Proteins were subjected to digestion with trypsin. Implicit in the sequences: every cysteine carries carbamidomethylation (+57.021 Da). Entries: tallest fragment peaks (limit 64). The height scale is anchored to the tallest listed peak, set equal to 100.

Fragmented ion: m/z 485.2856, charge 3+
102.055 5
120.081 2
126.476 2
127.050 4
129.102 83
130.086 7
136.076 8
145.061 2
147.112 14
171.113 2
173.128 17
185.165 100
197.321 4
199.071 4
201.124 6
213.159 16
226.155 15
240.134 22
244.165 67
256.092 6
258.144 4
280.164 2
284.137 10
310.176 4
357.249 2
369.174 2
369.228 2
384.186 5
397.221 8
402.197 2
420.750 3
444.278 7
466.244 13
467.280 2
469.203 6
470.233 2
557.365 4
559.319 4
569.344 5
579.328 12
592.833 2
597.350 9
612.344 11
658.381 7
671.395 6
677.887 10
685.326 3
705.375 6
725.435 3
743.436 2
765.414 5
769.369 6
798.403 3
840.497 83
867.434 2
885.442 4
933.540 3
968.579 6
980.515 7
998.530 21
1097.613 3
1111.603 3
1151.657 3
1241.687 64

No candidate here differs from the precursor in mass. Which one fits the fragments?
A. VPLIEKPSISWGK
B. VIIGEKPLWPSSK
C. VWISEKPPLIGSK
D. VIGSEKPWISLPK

Candidate D: VIGSEKPWISLPK.

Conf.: firm
Assignments: a2 at 185.165 | y7 at 840.497 | y1-18 at 129.102 | y2 at 244.165 | y11 at 1241.687 | internal EK-18 at 240.134 | internal IS-28 at 173.128 | b2 at 213.159 | y2-18 at 226.155 | y1 at 147.112 | y11-18(2+) at 612.344 | internal PW at 284.137 | y12(2+) at 677.887 | internal PWI at 397.221 | y4 at 444.278 | y1-17 at 130.086 | y8 at 968.579 | internal IS at 201.124 | immonium E at 102.055 | internal EK at 258.144 | internal GS-18 at 127.050 | y5 at 557.365 | y7(2+) at 420.750 | y6-18 at 725.435 | internal GSEK at 402.197 | internal GS at 145.061 | y10(2+) at 592.833 | y3 at 357.249 | y6 at 743.436 | internal IG at 171.113